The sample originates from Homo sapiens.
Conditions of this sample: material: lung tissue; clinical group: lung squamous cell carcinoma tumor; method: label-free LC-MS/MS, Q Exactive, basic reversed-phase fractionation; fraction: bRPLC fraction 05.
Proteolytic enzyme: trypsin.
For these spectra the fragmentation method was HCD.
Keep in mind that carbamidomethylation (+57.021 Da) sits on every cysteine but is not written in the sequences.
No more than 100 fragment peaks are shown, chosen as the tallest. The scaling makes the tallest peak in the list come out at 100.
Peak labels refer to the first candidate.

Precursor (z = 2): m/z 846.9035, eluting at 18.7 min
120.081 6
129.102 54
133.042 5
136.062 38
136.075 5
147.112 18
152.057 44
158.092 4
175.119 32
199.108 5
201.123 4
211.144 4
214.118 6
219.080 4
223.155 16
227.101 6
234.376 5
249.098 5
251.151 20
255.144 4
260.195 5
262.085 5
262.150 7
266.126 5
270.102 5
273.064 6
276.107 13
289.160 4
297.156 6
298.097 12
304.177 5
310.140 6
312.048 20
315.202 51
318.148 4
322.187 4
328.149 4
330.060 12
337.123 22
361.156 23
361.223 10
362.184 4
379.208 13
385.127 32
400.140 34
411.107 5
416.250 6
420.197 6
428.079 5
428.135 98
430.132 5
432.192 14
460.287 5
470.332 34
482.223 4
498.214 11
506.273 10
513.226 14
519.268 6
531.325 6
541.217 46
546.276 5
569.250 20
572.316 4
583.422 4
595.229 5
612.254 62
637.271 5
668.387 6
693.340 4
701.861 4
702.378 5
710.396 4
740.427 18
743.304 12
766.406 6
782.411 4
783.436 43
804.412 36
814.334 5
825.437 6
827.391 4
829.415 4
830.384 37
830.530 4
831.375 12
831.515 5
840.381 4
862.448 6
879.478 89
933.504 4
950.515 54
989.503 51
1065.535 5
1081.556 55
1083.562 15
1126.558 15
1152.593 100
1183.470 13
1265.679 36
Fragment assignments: y11 (1152.593); b3 (428.135); y8 (879.478); b5 (612.254); y10 (1081.556); y9 (950.515); b4 (541.217); y12 (1265.679); a3 (400.140); y1 (175.119); internal-HL (251.151); internal-HL-CO (223.155); a4 (513.226); internal-CH (298.097); y3 (361.223); y2 (262.150); b2-H2O (273.064); y6 (668.387); internal-APNH (420.197); y5 (531.325); y8-NH3 (862.448); internal-PNHAV (519.268); imm. C(cam) (133.042); b7 (814.334); internal-CH-CO (270.102); y4 (460.287); y1-NH3 (158.092); internal-HLA (322.187)
Suggested sequence: [Carbamyl]-SCHLAMAPNHAVVSR (99%)
Modified residues: carbamylation on the N-terminus
Monoisotopic mass: 1691.7984 Da
Bond coverage: 11 of 14
Protein: Lactotransferrin (LTF, P02788)
Neutral mass: 1691.792 Da